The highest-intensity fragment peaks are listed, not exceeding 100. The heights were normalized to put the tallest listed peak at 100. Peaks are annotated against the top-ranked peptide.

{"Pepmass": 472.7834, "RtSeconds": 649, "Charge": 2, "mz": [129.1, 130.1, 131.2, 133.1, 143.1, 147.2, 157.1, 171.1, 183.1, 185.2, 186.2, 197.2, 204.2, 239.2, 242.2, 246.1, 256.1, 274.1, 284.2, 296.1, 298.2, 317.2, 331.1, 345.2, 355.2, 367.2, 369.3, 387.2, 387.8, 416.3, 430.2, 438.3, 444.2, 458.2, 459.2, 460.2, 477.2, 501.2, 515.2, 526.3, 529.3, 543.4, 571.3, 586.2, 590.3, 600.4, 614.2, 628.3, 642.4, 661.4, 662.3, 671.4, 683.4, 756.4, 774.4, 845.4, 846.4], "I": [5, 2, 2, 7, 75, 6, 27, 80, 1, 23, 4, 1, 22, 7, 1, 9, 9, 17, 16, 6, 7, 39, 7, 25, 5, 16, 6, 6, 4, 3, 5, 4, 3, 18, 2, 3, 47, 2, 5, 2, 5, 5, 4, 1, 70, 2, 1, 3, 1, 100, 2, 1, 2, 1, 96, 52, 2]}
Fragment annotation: 147.2 y1 +K | 204.2 y2 +G | 317.2 y3 +L | 477.2 y4 +C(+57.02) | 239.2 y4++ | 590.3 y5 +L | 661.4 y6 +A | 774.4 y7 +L | 387.8 y7++ | 845.4 y8 +A | 171.1 b2 +VA | 284.2 b3 +L | 355.2 b4 +A | 628.3 b6 +LC(+57.02) | 129.1 y1-H2O | 460.2 y4-NH3 | 143.1 a2 | 256.1 a3 | 662.3 y6 isotope | 846.4 y8 isotope
Putative peptide: VALALC(+57.02)LGK, probability 0.90; else AVC(+57.02)IAVIAK, probability 0.05
Modifications: carbamidomethylation on C6
Elemental formula: C42H77N11O11S
Share of listed intensity explained: 73%
Observed mass: 943.552 Da
Order not fixed by the main ion series: none

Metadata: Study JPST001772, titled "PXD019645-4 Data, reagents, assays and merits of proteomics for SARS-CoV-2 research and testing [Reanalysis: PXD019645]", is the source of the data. The digestion used trypsin. Note that the instrument was Orbitrap Fusion Lumos. Fragment masses are of low resolution, good to about 0.5 m/z.